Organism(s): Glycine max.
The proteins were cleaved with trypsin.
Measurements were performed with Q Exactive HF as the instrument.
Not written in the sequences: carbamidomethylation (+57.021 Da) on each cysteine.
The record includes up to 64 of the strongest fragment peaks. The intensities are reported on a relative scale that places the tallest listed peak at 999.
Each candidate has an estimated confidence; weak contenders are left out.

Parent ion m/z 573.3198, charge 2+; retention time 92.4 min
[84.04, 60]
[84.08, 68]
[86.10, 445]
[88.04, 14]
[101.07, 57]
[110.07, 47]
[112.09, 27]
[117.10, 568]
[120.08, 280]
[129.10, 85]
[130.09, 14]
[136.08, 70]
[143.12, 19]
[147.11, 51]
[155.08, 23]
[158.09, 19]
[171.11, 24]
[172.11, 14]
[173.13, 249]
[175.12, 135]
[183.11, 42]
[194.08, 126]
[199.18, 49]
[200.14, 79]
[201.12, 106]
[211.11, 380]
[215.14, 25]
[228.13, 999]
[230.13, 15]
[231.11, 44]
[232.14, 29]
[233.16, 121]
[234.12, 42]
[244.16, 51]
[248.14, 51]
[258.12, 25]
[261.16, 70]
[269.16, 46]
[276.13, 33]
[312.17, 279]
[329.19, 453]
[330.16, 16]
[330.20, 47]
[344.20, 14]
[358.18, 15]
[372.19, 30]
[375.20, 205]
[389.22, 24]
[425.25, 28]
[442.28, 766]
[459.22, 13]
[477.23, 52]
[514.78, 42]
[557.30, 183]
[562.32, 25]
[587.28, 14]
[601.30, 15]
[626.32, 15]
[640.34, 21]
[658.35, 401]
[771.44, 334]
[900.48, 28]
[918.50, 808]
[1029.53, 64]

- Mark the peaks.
  175.12 (y1 +R), 232.14 (y2 +G), 329.19 (y3 +P), 442.28 (y4 +I), 557.30 (y5 +D), 658.35 (y6 +T), 771.44 (y7 +L), 918.50 (y8 +F), 228.13 (b2 +VQ), 375.20 (b3 +F), 158.09 (y1-NH3), 312.17 (y3-NH3), 425.25 (y4-NH3), 640.34 (y6-H2O), 1029.53 (y9-NH3), 514.78 (y9-H2O^2), 211.11 (b2-NH3), 358.18 (b3-NH3), 200.14 (a2), 155.08 (int PG), 215.14 (int LT), 233.16 (int FL-CO), 248.14 (int QF-CO), 261.16 (int FL), 276.13 (int QF), 389.22 (int QFL), 477.23 (int FLTD), 84.04 (Imm-Q-NH3), 86.10 (Imm-L/I), 88.04 (Imm-D), 101.07 (Imm-Q), 112.09 (Imm-R-NH3), 120.08 (Imm-F)

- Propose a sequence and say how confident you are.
  VQFLTDIPGR (near certain, 99%)

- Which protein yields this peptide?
  Ferredoxin thioredoxin reductase alpha chain domain-containing protein (LOC100305930, C6SX79), residues 127 to 136.